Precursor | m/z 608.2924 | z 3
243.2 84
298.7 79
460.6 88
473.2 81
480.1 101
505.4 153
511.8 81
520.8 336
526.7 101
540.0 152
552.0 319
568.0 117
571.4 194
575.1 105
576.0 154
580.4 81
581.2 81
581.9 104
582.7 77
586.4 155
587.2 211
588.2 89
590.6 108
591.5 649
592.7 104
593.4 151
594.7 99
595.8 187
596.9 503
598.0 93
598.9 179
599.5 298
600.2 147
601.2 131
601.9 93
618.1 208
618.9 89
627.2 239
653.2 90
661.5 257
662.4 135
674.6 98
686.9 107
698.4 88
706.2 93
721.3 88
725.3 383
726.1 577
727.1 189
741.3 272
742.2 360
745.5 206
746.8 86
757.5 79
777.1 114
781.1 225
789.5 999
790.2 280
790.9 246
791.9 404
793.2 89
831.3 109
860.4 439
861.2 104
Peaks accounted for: y_7+ = 721.3 | y_10++ +PFI = 540.0 | y_11++ +R = 618.1 | y_12++ +S = 661.5 | y_13++ +Q = 725.3 | y_14++ +Q = 789.5 | b_6+ = 745.5 | b_9++ +PFI = 552.0 | b_10++ +G = 580.4
Assignment: NMQQSRPFIGM(+15.99)SSAPR, fairly confident
Formula: C75H123N25O24S2
Error: -3.3 ppm
Bond coverage: 7 of 15
Organism: Homo sapiens
Precursor neutral mass: 1821.855 Da

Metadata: The biological source of the sample is Homo sapiens. Proteolysis: trypsin. For these measurements the instrument was LTQ Orbitrap Velos and fragmentation was done by CID. Low-resolution MS/MS; allow 0.5 m/z on fragment masses.